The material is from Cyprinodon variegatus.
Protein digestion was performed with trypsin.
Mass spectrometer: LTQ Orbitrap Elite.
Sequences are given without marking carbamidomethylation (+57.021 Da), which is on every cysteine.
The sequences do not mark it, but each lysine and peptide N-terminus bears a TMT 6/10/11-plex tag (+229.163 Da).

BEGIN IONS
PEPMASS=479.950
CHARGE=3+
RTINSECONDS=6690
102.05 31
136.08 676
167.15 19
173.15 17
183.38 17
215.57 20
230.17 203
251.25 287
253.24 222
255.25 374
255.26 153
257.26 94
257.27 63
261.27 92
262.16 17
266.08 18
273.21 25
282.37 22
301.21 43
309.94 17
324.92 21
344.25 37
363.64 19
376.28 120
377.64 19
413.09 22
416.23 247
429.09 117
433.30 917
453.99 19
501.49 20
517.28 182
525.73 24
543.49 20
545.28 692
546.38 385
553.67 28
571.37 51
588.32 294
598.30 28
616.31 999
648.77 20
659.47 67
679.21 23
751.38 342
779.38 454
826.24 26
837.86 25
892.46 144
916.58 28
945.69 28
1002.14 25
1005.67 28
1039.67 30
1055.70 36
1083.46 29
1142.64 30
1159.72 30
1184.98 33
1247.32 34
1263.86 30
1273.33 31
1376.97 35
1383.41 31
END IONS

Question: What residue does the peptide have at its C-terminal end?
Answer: K, lysine.

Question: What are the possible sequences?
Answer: ADEAYLIGK [99%]

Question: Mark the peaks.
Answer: {"616.31": "b4", "433.30": "y2", "545.28": "b3", "136.08": "imm(Y)", "779.38": "b5", "546.38": "y3", "751.38": "a5", "588.32": "a4", "416.23": "b2", "230.17": "intact tag", "517.28": "a3", "892.46": "b6", "376.28": "y1", "659.47": "y4", "301.21": "b1", "102.05": "imm(E)", "598.30": "b4-H2O", "273.21": "a1"}

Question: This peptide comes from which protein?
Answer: Pyruvate carboxylase (A0A3Q2FYH2), residues 81 to 89 (other genes whose proteins hold it: 1).

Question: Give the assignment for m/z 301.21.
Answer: m/z 301.21 is assigned as b1, that is, the first residue (A), charge 1+.

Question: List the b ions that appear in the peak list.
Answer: b1, b2, b3, b4, b5 and b6.